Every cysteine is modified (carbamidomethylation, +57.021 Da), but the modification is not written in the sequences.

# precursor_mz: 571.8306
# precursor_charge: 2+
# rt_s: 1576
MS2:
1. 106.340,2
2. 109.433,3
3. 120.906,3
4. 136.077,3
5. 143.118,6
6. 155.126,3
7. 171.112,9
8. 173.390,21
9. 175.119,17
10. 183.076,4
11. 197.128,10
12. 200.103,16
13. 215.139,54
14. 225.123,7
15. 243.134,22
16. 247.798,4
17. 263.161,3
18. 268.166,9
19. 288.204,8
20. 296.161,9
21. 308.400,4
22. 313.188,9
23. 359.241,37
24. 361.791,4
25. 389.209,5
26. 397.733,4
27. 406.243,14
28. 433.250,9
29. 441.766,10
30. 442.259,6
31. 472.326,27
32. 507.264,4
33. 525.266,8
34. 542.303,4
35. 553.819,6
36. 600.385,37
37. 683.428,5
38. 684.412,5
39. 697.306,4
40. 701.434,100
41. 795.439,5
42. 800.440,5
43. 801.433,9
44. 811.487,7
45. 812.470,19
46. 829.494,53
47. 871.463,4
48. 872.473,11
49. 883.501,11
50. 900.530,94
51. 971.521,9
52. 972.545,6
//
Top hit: ELAQTQIAIR [99%]
PTMs: none | Elemental formula: C49H87N15O16 | Calculated mass: 1141.6455 Da | Backbone bonds with an ion: 8 of 9 | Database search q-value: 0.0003 | From protein: Low-affinity putrescine importer PlaP (FEAC_12670, A0A0D8FUI2) | Neutral mass: 1141.647 Da
Interpreted peaks: y1 = 175.12; y2 = 288.20; y3 = 359.24; y4 = 472.33; y5 = 600.39; y6 = 701.43; y7 = 829.49; y8 = 900.53; b2 = 243.13; y6-H2O = 683.43; y6-NH3 = 684.41; y7-H2O = 811.49; y7-NH3 = 812.47; y7-H2O^2 = 406.24; y8-NH3 = 883.50; y8-H2O^2 = 441.77; y8-NH3^2 = 442.26; b2-H2O = 225.12; b3-H2O = 296.16; b5-H2O = 525.27; a2 = 215.14; internal AQ = 200.10; internal LAQ = 313.19

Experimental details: The sample was obtained from Ferrimicrobium acidiphilum DSM 19497. Sample conditions: run type: fraction series; strain: DSM 19497; material: cells; fraction: basic reverse phase fraction 07. Protease: trypsin. Data were collected with HCD fragmentation on Orbitrap Fusion.